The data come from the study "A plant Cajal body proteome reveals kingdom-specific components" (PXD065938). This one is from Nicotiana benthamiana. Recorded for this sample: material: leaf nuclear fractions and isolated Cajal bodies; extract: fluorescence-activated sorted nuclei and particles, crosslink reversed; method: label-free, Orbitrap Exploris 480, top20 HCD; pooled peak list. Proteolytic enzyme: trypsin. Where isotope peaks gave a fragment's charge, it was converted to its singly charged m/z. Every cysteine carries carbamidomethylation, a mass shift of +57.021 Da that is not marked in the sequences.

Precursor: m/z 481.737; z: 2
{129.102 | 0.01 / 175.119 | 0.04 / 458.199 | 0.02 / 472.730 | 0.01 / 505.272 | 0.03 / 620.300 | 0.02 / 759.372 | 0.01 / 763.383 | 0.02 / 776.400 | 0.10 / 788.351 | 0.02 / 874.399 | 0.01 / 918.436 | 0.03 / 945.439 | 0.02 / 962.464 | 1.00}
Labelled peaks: 175.119 y1+ +R; 505.272 y4+ +TTQ; 620.300 y5+ +D; 776.400 y6+ +R; 458.199 b4+; 788.351 b7+ +TTQ; 759.372 y6-NH3+; 874.399 y7-NH3+; 472.730 prec-H2O++; 962.464 prec+
Candidate peptides:
1. ADRDTTQR (prob. 0.99)
Formula: C36H63N15O16
Matched intensity: 94%
Bonds covered: 4 of 7
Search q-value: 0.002
Neutral mass: 961.459 Da
Cleavage: one end was not made by the enzyme
Order not shown by the fragments: A1-D2, T5-Q7